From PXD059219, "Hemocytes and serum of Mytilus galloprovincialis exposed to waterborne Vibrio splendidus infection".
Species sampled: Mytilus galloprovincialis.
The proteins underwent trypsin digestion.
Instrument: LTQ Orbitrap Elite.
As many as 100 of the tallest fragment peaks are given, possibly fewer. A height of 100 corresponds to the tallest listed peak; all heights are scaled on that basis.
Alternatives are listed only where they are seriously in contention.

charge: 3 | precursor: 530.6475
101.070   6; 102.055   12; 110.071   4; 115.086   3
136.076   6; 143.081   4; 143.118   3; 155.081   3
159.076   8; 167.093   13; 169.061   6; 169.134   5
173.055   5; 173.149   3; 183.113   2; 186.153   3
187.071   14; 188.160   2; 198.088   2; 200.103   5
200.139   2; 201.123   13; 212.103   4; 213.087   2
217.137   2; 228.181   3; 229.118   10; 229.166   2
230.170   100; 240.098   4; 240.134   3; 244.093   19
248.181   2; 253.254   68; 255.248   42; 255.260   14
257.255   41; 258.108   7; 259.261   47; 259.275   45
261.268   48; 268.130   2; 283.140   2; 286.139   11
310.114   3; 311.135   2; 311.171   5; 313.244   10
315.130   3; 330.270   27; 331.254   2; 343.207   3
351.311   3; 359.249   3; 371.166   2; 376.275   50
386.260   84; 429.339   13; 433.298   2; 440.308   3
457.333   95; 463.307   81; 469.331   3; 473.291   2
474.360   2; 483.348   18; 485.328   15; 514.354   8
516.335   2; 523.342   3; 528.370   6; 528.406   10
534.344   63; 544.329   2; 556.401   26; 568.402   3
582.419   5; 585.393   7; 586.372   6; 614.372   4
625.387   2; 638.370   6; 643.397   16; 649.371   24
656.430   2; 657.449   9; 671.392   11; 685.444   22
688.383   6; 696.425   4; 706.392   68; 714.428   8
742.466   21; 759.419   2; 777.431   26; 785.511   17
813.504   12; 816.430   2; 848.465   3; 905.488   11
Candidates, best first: {"VK[TMT6plex]VEGAAGDASK[TMT6plex]": "confident"}
Mods: a TMT 6/10/11-plex tag on K2 and a TMT 6/10/11-plex tag on K12; Formula: C63[13C]8H122N16[15N]2O22; Monoisotopic mass: 1588.9190 Da; Precursor mass error: +1.0 ppm; Backbone bonds with an ion: 10 of 11; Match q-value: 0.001; Observed mass: 1588.921 Da; Stretches of unproven order: V1-K2
What each peak is: 102.055 (imm. E); 200.103 (internal-GAA); 230.170 (intact tag); 240.098 (internal-EGA-H2O); 244.093 (internal-AGD); 258.108 (internal-EGA); 268.130 (internal-VEG-H2O); 286.139 (internal-VEG); 315.130 (internal-AAGD); 359.249 (y1-NH3); 376.275 (y1); 429.339 (a2); 440.308 (b2-NH3); 457.333 (b2); 463.307 (y2); 516.335 (y3-H2O); 528.406 (a3); 534.344 (y3); 556.401 (b3); 586.372 (internal-K[TMT6plex]VE); 643.397 (internal-K[TMT6plex]VEG); 649.371 (y4); 657.449 (a4); 685.444 (b4); 688.383 (y5-H2O); 706.392 (y5); 742.466 (b5); 759.419 (y6-H2O); 777.431 (y6); 785.511 (a6); 813.504 (b6); 848.465 (y7); 905.488 (y8)